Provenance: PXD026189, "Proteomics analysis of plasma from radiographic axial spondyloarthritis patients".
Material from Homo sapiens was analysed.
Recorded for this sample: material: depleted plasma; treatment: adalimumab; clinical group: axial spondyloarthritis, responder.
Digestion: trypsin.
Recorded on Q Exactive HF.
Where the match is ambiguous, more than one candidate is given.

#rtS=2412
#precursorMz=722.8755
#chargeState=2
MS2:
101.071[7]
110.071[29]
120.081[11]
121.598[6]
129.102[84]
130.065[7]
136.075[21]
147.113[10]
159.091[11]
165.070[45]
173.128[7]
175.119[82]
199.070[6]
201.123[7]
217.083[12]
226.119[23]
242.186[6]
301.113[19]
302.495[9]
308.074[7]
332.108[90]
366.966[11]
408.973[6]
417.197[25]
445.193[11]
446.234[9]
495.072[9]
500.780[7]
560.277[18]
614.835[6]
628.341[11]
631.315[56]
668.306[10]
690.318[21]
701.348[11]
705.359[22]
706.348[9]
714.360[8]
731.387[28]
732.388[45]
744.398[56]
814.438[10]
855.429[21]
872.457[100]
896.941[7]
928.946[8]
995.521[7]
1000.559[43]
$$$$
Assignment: TDDLKQLANGVDR (almost certain)
Mods: none
Calculated mass: 1443.7318 Da
Explained intensity: 54%
Bond coverage: 9 of 12
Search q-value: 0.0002
Protein: Complement C3 (C3, P01024)
Residues: 1415-1427
Species: Homo sapiens
Observed mass: 1443.736 Da
Order not fixed by the main ion series: T1-D2, G10-D12
Assigned peaks: 175.119 -> y1, 446.234 -> y4, 560.277 -> y5, 631.315 -> y6, 744.398 -> y7, 872.457 -> y8, 1000.559 -> y9, 500.780 -> y9++, 614.835 -> y11++, 217.083 -> b2, 332.108 -> b3, 445.193 -> b4, 701.348 -> b6, 814.438 -> b7, 855.429 -> y8-NH3, 199.070 -> b2-H2O, 417.197 -> a4, 714.360 -> prec-NH3++, 242.186 -> internal-LK, 101.071 -> imm. Q